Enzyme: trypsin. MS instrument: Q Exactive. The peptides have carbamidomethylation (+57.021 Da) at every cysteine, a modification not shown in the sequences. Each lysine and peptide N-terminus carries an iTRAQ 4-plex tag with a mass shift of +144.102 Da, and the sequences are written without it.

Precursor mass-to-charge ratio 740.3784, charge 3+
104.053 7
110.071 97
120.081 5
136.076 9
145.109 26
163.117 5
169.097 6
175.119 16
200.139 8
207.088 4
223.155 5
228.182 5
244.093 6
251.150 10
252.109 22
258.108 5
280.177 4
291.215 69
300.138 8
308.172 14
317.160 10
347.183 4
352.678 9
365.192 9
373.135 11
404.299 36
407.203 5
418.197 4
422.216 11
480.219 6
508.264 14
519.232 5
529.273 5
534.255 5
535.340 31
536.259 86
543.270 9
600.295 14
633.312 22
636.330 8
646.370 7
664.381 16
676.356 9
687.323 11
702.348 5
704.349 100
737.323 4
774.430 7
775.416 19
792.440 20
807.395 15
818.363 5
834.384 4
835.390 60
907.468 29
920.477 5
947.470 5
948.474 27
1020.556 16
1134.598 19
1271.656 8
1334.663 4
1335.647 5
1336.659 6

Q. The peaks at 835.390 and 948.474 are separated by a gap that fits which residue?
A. Here the gap is 113.084, a match for leucine or isoleucine (L/I) with its residue mass of 113.084.

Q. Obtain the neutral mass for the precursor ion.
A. The calculation (m/z − 1.00728) × 3 returns 2218.113 Da.

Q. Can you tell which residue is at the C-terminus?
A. Lysine [K].

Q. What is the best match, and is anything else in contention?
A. YNNPAMLHNIDQEMLK, probability 99%

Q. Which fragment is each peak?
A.
imm(M) 104.05
imm(H) 110.07
imm(Y) 136.08
cleaved tag 145.11
internal PA 169.10
internal LH-CO 223.16
internal DQ 244.09
internal LH 251.15
internal HN 252.11
internal QE 258.11
a1 280.18
y1 291.22
internal PAM 300.14
b1 308.17
internal LHN 365.19
internal DQE 373.14
y2 404.30
b2 422.22
internal HNID 480.22
a3 508.26
b3-NH3 519.23
y3 535.34
b3 536.26
b8++ 543.27
b9++ 600.30
b4 633.31
y9++ 636.33
y4-H2O 646.37
y4 664.38
a5 676.36
b5-NH3 687.32
b5 704.35
y5-H2O 774.43
y5-NH3 775.42
y5 792.44
a6 807.40
b6-NH3 818.36
b13-NH3++ 834.38
b6 835.39
y6 907.47
a7 920.48
y15-H2O++ 947.47
b7 948.47
y7 1020.56
y8 1134.60
y9 1271.66

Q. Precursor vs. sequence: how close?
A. Expected m/z 740.3779; deviation +0.7 ppm.

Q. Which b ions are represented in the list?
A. b1, b2, b3, b4, b5, b6, b7, b8 and b9.